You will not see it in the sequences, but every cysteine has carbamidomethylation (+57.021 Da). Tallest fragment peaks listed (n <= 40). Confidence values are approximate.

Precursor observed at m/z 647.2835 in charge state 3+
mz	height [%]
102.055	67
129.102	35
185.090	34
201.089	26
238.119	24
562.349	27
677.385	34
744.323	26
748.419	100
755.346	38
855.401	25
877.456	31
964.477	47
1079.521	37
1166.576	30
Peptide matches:
- ETAENNDSDSEADTSVKK	fairly high, 90%
Modifications: none
Theoretical neutral mass: 1938.8290 Da
Bond coverage: 8 of 17
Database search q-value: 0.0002
Protein: Mitochondrial escape protein 2 (YME2, P32843)
Position in protein: 619-636
Organism: Saccharomyces cerevisiae
Order taken from the database: E1-E4, N5-D7, T14-K18
What each peak is:
| m/z | ion |
|---|---|
| 102.055 | a1 |
| 129.102 | y1-H2O |
| 201.089 | internal-AE |
| 562.349 | y5 |
| 677.385 | y6 |
| 748.419 | y7 |
| 755.346 | y14^2+ |
| 877.456 | y8 |
| 964.477 | y9 |
| 1079.521 | y10 |
| 1166.576 | y11 |

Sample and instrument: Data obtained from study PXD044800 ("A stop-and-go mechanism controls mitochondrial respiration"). Source species: Saccharomyces cerevisiae. Sample conditions: material: mitochondria. Enzymatic digestion was performed using trypsin. Spectra were acquired on Orbitrap Exploris 480.